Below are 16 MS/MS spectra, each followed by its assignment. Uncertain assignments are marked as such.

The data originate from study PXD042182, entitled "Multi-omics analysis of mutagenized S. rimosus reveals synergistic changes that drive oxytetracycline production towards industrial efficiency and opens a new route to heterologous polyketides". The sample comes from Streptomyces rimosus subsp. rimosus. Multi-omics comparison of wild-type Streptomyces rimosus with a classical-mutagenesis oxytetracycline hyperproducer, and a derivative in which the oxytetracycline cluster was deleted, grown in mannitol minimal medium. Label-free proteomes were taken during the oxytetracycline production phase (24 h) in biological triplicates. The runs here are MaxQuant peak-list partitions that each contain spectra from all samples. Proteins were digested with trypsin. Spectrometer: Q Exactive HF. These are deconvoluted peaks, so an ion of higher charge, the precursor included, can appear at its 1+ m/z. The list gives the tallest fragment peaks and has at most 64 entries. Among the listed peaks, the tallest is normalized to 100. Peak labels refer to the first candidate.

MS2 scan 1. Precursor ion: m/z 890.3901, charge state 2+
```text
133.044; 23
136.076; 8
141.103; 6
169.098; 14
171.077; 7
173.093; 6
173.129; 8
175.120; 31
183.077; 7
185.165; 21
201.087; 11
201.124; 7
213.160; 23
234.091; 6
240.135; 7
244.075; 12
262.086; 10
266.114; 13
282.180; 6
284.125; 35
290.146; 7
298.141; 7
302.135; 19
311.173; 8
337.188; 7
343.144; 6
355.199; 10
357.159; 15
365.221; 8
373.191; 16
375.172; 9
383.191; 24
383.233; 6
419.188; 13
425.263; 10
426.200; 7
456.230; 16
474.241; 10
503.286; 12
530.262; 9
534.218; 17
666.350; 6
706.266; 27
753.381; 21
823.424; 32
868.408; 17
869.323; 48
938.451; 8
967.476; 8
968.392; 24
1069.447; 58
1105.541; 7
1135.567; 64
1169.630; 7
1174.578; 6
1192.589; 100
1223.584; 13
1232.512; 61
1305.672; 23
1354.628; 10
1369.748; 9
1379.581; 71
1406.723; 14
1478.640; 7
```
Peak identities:
175.120 → y1
290.146 → y2
419.188 → y3
534.218 → y4
706.266 → y6
869.323 → y7
968.392 → y8
1069.447 → y9
1232.512 → y10
1379.581 → y11
1478.640 → y12
201.087 → b2
302.135 → b3
183.077 → b2-H2O
284.125 → b3-H2O
383.191 → b4-H2O
530.262 → b5-H2O
173.093 → a2
173.129 → int(TV-CO)
201.124 → int(TV)
136.076 → Imm-Y
Putative peptide: EATVFYTVYGDDEDR
Match confidence: very strong

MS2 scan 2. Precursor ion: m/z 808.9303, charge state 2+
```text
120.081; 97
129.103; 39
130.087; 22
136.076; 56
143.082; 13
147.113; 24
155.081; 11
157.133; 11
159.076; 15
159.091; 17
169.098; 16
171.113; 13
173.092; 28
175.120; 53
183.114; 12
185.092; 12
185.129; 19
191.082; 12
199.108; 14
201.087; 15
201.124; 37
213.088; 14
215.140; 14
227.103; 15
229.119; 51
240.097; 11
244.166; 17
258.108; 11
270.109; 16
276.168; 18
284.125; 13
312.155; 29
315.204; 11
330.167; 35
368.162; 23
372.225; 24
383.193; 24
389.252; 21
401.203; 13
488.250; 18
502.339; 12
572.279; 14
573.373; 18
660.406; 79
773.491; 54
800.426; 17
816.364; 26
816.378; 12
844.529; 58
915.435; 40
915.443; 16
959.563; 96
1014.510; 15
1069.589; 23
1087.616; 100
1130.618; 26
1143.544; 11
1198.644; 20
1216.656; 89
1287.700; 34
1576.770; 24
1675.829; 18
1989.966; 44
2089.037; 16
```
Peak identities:
175.120 → y1
276.168 → y2
389.252 → y3
502.339 → y4
573.373 → y5
660.406 → y6
773.491 → y7
844.529 → y8
959.563 → y9
1087.616 → y10
1216.656 → y11
1287.700 → y12
229.119 → b2
330.167 → b3
401.203 → b4
372.225 → y3-NH3
1198.644 → y11-H2O
312.155 → b3-H2O
383.193 → b4-H2O
201.124 → a2
155.081 → int(TA-H2O)
157.133 → int(AL-CO)
159.076 → int(SA)
173.092 → int(TA)
185.129 → int(AL)
201.087 → int(AE)
215.140 → int(LT)
240.097 → int(EQ-H2O)
258.108 → int(EQ)
Putative peptide: LDTAEQDALSALLTR
Match confidence: very strong

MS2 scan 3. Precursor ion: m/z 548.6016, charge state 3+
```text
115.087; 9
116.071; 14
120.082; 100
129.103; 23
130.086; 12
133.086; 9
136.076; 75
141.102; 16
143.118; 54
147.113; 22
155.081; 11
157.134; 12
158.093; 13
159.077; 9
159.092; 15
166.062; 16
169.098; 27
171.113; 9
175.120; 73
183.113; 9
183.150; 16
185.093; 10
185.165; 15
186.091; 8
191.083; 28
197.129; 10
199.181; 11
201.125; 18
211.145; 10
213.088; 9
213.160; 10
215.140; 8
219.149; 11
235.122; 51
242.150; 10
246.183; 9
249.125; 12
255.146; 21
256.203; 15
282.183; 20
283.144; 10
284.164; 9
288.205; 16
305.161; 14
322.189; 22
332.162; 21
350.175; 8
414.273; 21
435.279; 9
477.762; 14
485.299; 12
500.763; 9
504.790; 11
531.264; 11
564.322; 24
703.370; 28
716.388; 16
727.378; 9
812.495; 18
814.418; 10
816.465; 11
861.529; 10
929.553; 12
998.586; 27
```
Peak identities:
175.120 → y1
322.189 → y2
435.279 → y3
564.322 → y4
727.378 → y5
814.418 → y6
158.093 → y1-NH3
305.161 → y2-NH3
284.164 → b3-H2O
120.082 → Imm-F
136.076 → Imm-Y
Putative peptide: STLQVGDESYEIFR
Match confidence: strong

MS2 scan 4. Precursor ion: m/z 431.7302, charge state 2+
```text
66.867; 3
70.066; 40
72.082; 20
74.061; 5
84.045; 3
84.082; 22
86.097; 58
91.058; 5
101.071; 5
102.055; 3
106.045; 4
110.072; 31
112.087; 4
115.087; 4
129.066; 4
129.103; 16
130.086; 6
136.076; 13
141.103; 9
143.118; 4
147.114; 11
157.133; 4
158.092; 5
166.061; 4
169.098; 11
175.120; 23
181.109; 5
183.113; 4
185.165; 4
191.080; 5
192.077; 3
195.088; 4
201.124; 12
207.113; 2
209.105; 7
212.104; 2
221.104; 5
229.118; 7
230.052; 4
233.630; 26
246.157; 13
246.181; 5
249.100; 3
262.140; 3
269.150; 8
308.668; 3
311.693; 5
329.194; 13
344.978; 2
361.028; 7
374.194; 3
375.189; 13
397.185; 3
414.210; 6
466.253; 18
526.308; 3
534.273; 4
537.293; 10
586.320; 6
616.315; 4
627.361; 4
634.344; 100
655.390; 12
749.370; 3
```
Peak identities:
175.120 → y1
329.194 → y3
466.253 → y4
233.630 → y4(2+)
537.293 → y5
269.150 → y5(2+)
634.344 → y6
749.370 → y7
375.189 → y7(2+)
229.118 → b2
534.273 → b5
158.092 → y1-NH3
201.124 → a2
141.103 → int(PA-CO)
169.098 → int(PA)
181.109 → int(AH-CO)
195.088 → int(HG)
209.105 → int(AH)
70.066 → Imm-P
86.097 → Imm-L/I
110.072 → Imm-H
112.087 → Imm-R-NH3
Putative peptide: IDPAHGPR
Match confidence: very strong

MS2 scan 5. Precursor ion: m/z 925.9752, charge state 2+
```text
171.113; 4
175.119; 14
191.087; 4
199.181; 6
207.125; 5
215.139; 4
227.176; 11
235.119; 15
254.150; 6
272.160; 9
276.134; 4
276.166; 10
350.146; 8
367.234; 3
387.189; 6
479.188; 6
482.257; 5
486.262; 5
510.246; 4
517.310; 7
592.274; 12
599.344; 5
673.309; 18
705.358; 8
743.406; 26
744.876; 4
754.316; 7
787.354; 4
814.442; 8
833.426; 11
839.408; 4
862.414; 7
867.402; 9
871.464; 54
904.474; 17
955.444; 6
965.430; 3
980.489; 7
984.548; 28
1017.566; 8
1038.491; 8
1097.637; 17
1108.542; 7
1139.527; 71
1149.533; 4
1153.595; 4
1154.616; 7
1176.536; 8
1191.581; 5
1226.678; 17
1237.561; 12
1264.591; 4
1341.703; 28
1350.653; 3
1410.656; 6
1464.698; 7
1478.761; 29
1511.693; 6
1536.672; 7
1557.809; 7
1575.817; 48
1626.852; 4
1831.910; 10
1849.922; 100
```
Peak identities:
175.119 → y1
517.310 → y5
743.406 → y7
814.442 → y8
871.464 → y9
984.548 → y10
1097.637 → y11
1226.678 → y12
1341.703 → y13
1478.761 → y14
1575.817 → y15
276.134 → b3
510.246 → b5
754.316 → b7
867.402 → b8
980.489 → b9
1108.542 → b11
1557.809 → y15-H2O
839.408 → a8
171.113 → int(IG)
199.181 → int(LI-CO)
207.125 → int(PH-CO)
227.176 → int(LI)
235.119 → int(PH)
350.146 → int(PHD)
479.188 → int(PHDE)
592.274 → int(PHDEL)
705.358 → int(PHDELI)
Putative peptide: GAFPHDELIGAPEGSVVR
Match confidence: very strong

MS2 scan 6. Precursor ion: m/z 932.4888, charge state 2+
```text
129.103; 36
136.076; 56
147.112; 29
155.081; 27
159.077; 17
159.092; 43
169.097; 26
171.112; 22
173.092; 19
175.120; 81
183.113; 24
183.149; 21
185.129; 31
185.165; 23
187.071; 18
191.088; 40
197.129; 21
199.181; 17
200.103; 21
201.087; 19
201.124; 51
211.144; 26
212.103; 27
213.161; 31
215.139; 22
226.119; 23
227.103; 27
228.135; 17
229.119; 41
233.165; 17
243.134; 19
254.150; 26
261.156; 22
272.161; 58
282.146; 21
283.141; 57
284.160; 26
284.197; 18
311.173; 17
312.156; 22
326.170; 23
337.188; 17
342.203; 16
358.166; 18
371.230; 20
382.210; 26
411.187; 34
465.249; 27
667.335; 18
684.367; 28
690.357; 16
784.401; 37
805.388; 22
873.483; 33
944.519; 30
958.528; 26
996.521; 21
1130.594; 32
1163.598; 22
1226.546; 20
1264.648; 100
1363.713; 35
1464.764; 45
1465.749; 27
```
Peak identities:
147.112 → y1
1163.598 → y10
1264.648 → y11
1363.713 → y12
1464.764 → y13
200.103 → b3
129.103 → y1-H2O
283.141 → b4-H2O
382.210 → b5-H2O
Putative peptide: AGATVTVTDANFEEVVLK
Match confidence: strong

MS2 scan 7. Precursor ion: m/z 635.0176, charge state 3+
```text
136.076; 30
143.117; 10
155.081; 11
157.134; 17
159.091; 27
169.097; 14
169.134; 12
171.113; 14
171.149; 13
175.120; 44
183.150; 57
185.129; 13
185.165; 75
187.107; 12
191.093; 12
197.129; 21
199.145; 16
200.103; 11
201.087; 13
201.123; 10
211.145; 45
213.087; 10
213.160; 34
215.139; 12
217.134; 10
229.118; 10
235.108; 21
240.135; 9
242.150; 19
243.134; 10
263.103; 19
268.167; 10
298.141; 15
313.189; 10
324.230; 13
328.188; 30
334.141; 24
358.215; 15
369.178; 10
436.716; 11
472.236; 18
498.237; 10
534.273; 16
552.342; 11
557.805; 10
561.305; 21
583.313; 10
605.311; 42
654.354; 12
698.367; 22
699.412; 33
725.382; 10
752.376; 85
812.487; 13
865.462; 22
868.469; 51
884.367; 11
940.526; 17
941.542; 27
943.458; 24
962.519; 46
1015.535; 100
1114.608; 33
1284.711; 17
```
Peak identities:
534.273 → y4
605.311 → y5
752.376 → y6
865.462 → y7
962.519 → y8
358.215 → b3
699.412 → b6
941.542 → b8
217.134 → a2
324.230 → int(PLI)
552.342 → int(PLIVE)
Putative peptide: FPLIVELEPLFAC[Carbamidomethyl]NLK
Match confidence: very strong

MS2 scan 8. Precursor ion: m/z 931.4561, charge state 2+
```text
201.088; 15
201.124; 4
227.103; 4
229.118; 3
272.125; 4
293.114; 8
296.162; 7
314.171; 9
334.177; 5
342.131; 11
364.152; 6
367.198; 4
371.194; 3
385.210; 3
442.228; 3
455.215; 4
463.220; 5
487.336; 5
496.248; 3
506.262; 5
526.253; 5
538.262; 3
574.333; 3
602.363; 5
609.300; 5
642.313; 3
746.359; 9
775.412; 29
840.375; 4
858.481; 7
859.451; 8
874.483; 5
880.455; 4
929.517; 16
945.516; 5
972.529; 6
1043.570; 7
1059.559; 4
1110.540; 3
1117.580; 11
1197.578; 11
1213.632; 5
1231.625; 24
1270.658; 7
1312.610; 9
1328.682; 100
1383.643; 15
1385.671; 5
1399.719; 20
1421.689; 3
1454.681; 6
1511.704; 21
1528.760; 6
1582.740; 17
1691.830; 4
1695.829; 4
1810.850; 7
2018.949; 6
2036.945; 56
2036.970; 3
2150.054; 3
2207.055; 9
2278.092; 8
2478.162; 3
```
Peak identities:
775.412 → y7
874.483 → y8
945.516 → y9
1059.559 → y10
1213.632 → y12
1270.658 → y13
1385.671 → y14
201.124 → b2
1312.610 → b14
Putative peptide: VTFEDGPGNAVPGAFLDR
Match confidence: strong

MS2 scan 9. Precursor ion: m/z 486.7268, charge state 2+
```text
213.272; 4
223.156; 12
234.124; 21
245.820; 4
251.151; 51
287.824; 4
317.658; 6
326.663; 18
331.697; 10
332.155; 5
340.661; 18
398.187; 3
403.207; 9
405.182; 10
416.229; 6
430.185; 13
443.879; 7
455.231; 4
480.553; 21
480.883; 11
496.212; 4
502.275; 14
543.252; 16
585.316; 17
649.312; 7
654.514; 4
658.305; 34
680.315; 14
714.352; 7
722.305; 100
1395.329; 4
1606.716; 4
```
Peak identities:
496.212 → y4
722.305 → y6
430.185 → y7(2+)
251.151 → b2
658.305 → y6-CH4SO
398.187 → y7-CH4SO(2+)
223.156 → a2
Putative peptide: IHPEDM[Oxidation]SK
Match confidence: strong

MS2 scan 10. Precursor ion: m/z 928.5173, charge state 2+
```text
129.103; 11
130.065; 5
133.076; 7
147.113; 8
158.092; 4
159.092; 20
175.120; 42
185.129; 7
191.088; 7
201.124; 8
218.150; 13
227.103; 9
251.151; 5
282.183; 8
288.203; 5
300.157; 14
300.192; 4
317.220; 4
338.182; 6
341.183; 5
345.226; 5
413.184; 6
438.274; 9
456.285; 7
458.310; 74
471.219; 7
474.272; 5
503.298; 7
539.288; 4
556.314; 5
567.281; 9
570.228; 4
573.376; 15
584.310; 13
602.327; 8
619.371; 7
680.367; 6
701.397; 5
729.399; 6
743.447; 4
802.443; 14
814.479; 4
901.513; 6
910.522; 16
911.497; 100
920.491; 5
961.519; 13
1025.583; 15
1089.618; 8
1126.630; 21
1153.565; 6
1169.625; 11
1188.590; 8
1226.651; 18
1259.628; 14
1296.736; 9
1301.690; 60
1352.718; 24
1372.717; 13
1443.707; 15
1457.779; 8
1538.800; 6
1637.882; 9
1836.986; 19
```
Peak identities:
175.120 → y1
961.519 → y9
1089.618 → y10
1301.690 → y12
1457.779 → y14
729.399 → y14(2+)
201.124 → b2
300.192 → b3
456.285 → b5
158.092 → y1-NH3
1637.882 → y16-H2O
282.183 → b3-H2O
438.274 → b5-H2O
341.183 → int(PDK)
Putative peptide: VTVVGVPDKPGEAATIFR
Match confidence: strong

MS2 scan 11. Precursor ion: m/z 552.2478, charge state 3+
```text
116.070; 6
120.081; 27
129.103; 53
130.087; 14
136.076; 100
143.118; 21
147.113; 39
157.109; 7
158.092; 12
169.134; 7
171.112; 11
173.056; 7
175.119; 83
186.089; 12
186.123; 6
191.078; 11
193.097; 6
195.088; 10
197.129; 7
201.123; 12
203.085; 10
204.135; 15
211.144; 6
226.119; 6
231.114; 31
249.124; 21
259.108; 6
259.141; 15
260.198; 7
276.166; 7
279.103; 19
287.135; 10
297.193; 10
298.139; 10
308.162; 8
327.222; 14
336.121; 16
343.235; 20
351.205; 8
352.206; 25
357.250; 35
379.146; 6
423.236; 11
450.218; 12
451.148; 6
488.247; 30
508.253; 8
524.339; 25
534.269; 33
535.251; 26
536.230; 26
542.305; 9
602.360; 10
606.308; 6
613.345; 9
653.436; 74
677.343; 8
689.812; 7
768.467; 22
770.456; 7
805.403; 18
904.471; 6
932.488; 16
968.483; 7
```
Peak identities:
175.119 → y1
450.218 → y3
606.308 → y5
677.343 → y6
805.403 → y7
968.483 → y8
689.812 → y12(2+)
157.109 → y1-H2O
158.092 → y1-NH3
542.305 → y5-CH4SO
613.345 → y6-CH4SO
904.471 → y8-CH4SO
259.108 → b2-H2O
249.124 → a2
120.081 → Imm-F
136.076 → Imm-Y
Putative peptide: EFSGEHYQAGVM[Oxidation]QR
Match confidence: strong

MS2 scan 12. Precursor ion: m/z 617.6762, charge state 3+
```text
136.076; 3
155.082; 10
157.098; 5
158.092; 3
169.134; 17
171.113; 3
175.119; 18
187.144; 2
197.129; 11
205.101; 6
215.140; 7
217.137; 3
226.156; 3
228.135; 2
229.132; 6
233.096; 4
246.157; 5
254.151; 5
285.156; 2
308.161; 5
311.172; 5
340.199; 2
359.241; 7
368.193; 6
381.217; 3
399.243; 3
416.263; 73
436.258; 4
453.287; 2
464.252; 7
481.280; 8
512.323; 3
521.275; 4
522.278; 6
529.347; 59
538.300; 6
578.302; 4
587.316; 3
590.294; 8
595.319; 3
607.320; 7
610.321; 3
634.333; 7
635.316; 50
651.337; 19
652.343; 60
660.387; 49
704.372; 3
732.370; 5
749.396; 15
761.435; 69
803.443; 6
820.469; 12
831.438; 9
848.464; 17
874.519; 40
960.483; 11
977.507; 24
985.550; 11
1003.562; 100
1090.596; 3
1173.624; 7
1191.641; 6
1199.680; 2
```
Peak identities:
175.119 → y1
246.157 → y2
359.241 → y3
416.263 → y4
529.347 → y5
660.387 → y6
761.435 → y7
874.519 → y8
1003.562 → y9
1199.680 → y11
155.082 → b2
254.151 → b3
368.193 → b4
481.280 → b5
538.300 → b6
652.343 → b7
749.396 → b8
848.464 → b9
977.507 → b10
1090.596 → b11
1191.641 → b12
158.092 → y1-NH3
229.132 → y2-NH3
512.323 → y5-NH3
985.550 → y9-H2O
464.252 → b5-NH3
521.275 → b6-NH3
634.333 → b7-H2O
635.316 → b7-NH3
732.370 → b8-NH3
831.438 → b9-NH3
960.483 → b10-NH3
1173.624 → b12-H2O
226.156 → a3
340.199 → a4
820.469 → a9
169.134 → int(PV-CO)
171.113 → int(LG)
187.144 → int(IT-CO)
197.129 → int(PV)
205.101 → int(TM-CO)
215.140 → int(IT)
228.135 → int(NL)
233.096 → int(TM)
285.156 → int(NLG)
311.172 → int(PVN)
595.319 → int(PVNLGN)
Putative peptide: GPVNLGNPVEITMLGLAR
Match confidence: very strong

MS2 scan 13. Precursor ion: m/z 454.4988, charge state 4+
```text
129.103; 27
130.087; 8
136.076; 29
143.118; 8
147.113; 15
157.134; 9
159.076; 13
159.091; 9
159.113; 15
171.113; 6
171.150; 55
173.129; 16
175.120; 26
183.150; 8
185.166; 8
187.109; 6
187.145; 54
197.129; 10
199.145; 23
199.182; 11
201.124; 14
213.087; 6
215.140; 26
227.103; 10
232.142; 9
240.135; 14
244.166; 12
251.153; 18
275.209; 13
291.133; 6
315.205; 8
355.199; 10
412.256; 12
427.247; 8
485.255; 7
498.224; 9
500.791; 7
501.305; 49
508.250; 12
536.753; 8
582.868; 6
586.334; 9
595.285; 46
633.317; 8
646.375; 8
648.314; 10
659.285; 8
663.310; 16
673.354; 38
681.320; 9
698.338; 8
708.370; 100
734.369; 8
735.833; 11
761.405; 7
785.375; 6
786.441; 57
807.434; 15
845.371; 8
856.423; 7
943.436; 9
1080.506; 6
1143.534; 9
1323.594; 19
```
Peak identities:
147.113 → y1
275.209 → y2
501.305 → y4
251.153 → y4(2+)
673.354 → y6
786.441 → y7
500.791 → y9(2+)
129.103 → y1-H2O
130.087 → y1-NH3
240.135 → b2-H2O
498.224 → b4-H2O
698.338 → b6-H2O
355.199 → int(PEK)
Putative peptide: EKEELSVTLLGDPEKK
Match confidence: strong

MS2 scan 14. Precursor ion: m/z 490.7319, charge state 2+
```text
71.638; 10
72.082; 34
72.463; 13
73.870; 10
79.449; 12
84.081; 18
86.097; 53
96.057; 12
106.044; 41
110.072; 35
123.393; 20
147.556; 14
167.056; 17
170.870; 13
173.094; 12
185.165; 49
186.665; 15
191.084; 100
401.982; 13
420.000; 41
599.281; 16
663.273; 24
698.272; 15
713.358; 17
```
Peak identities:
173.094 → b2
72.082 → Imm-V
84.081 → Imm-K-NH3
86.097 → Imm-L/I
Putative peptide: ATLC[Carbamidomethyl]VEC[Carbamidomethyl]K
Match confidence: weak

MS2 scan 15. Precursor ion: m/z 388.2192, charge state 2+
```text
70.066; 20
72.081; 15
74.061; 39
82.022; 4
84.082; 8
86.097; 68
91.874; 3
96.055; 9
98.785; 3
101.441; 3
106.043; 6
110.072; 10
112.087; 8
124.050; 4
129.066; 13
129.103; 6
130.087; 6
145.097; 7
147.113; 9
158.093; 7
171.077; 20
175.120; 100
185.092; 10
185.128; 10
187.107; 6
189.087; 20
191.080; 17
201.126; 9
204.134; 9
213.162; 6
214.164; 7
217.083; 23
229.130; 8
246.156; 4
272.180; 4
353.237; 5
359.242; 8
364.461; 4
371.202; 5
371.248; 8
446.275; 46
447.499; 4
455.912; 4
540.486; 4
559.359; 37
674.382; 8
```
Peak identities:
175.120 → y1
246.156 → y2
359.242 → y3
446.275 → y4
559.359 → y5
674.382 → y6
217.083 → b2
158.093 → y1-NH3
229.130 → y2-NH3
74.061 → a1
189.087 → a2
185.128 → int(LA)
201.126 → int(LS)
86.097 → Imm-L/I
112.087 → Imm-R-NH3
Putative peptide: TDLSLAR
Match confidence: very strong

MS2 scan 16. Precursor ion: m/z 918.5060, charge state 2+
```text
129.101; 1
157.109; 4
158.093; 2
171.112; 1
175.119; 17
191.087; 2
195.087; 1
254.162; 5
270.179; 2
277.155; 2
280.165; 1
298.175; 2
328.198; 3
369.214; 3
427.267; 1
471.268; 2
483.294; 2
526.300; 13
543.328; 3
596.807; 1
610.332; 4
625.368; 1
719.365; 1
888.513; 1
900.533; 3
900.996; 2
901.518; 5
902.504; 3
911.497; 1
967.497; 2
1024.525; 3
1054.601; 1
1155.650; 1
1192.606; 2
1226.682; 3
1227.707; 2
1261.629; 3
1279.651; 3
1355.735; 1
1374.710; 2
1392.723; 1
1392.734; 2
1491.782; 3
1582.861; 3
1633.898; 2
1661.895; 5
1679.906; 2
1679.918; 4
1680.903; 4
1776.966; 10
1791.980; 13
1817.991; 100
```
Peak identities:
175.119 → y1
1054.601 → y12
1155.650 → y13
1226.682 → y14
1355.735 → y15
1582.861 → y18
1679.906 → y19
254.162 → b2
610.332 → b6
967.497 → b11
1024.525 → b12
1192.606 → b14
596.807 → b14(2+)
1279.651 → b15
1392.723 → b16
1491.782 → b17
1661.895 → b19
157.109 → y1-H2O
158.093 → y1-NH3
328.198 → y3-NH3
427.267 → y4-NH3
1261.629 → b15-H2O
1374.710 → b16-H2O
1633.898 → a19
369.214 → int(PASL)
Putative peptide: RPGAVEATGGAGPASLVGLR
Match confidence: very strong